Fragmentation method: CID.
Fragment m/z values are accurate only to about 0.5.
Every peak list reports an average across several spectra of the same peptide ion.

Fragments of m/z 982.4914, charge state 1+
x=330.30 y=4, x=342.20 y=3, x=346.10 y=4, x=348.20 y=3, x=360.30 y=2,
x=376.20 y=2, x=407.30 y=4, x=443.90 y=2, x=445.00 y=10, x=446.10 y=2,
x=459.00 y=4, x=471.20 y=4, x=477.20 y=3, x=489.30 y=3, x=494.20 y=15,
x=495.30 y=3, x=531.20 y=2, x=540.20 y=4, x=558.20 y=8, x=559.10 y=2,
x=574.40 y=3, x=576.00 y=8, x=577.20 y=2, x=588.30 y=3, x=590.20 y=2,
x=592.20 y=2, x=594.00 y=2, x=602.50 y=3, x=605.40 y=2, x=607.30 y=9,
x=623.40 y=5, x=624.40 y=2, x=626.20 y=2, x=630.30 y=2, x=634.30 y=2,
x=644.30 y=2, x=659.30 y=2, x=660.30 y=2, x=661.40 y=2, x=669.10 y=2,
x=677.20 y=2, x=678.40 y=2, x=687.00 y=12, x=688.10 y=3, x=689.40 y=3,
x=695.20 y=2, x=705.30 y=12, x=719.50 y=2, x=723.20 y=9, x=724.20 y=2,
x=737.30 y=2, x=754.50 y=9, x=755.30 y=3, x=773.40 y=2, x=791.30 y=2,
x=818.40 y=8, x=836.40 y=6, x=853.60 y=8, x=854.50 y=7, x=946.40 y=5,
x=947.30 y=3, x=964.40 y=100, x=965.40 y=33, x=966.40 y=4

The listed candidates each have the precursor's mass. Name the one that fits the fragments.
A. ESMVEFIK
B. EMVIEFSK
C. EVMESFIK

Result: C, EVMESFIK. Matched ions (b and y): 6 for A, 5 for B and 10 for C.

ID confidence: firm, 99%
Ion assignments: 494.20 [y_4], 754.50 [y_6], 723.20 [b_6], 558.20 [b_5-H2O], 705.30 [b_6-H2O], 964.40 [prec-H2O], 495.30 [y_4 isotope], 559.10 [b_5-H2O isotope], 724.20 [b_6 isotope]